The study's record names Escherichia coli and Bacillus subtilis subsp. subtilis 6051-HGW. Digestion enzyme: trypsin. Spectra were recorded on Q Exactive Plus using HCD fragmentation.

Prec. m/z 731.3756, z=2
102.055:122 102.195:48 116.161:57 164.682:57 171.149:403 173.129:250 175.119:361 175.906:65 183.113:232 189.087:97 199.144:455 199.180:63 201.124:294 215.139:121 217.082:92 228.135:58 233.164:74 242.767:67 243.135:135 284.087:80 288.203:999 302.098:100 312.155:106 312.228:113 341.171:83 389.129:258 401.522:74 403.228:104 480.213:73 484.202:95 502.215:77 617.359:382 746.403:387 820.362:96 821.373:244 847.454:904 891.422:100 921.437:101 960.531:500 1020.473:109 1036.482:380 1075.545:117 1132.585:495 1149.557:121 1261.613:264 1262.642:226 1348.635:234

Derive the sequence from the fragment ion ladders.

The neutral mass of the precursor (m/z 731.3756, 2+) is 1460.737 Da.

Series: y; read from: C-terminus; start: water plus a proton (19.018):
y1 175.119: +156.101 = R
y2 288.203: +113.084 = L/I
y3 403.228: +115.025 = D
y5 617.359: +214.131 = a mass that would fit L/I + T
y6 746.403: +129.044 = E
y7 847.454: +101.051 = T
y8 960.531: +113.077 = L/I
y9 1075.545: +115.014 = D
y10 1132.585: +57.040 = G
y11 1261.613: +129.028 = E
y12 1348.635: +87.022 = S
The whole peptide (MH+) lies 113.11 above the last y ion, matching L/I

b series, read from the N-terminus, starting from a proton (1.007):
b2 201.124: +200.117 = a mass that would fit L/I + S, or T + V
b ion 502.215: +301.091 = a mass that would fit D + W

So far the sequence reads LSEGDLTE<gap 214.131>DLR, with masses in place of the unread parts. Leu and Ile weigh the same, so both are written L.

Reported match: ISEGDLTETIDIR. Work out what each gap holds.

214.131 = TI (calculated 214.132)
Total: 1460.736 Da calculated, 1460.737 Da from the precursor.

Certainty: 99%
Identified fragments:
ion	m/z
y2	288.203
y7	847.454
y8	960.531
y10	1132.585
y6	746.403
y5	617.359
y1	175.119
b2	201.124
y11	1261.613
internal-SEGD	389.129
a2	173.129
y12	1348.635
b2-18	183.113
imm. E	102.055
internal-LT	215.139
y9	1075.545
b3-18	312.155
y3	403.228
internal-EGD	302.098
internal-SE-28	189.087
b5-18	484.202
internal-SE	217.082
internal-EGD-18	284.087
b5	502.215